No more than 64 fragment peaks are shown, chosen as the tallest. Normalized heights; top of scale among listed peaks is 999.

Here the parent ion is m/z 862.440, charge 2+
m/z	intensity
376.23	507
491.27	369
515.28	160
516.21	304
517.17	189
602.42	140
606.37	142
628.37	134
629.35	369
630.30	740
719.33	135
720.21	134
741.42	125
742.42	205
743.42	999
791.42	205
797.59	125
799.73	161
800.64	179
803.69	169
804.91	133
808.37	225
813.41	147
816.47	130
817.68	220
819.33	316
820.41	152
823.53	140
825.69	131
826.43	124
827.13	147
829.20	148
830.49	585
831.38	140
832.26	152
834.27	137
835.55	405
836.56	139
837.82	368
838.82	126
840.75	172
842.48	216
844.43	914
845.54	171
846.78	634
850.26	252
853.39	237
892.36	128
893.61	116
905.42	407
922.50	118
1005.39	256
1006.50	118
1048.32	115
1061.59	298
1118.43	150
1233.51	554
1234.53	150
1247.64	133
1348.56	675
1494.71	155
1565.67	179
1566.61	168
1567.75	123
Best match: [+229.1629]-SC[+57.0215]WGVGELDDK[+229.1629]
Conf.: 99%
Other contenders: none found
Molecular formula: C69[13C]8H120N16[15N]2O24S; Matched intensity: 29%; Source protein: Serine/threonine-protein kinase N2 (Pkn2, Q8BWW9); Position in protein: 633-643; Taxon: Mus musculus; Measured neutral mass: 1722.865 Da; Order not shown by the fragments: S1-C2, G4-V5, G6-E7
Fragment assignments: y_1 (376.23), y_2 (491.27), y_3 (606.37), y_4 (719.33), b_5 (819.33), b_5 M+1 (820.41), precursor-H2O(2+) (853.39), y_6 (905.42), b_7 (1005.39), b_7 M+1 (1006.50), y_8 (1061.59), b_8 (1118.43), b_9 (1233.51), b_9 M+1 (1234.53), y_9 (1247.64), b_10 (1348.56)

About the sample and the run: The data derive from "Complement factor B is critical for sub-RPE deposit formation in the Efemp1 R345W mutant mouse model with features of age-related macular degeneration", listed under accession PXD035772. Sample species: Mus musculus. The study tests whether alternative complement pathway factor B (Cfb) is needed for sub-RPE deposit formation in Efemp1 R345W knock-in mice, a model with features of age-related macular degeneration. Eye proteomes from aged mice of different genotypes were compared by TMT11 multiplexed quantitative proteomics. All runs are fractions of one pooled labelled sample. The digestion used trypsin. Fragmentation: CID; instrument: Orbitrap Fusion Lumos. Fragment masses are of low resolution, good to about 0.5 m/z.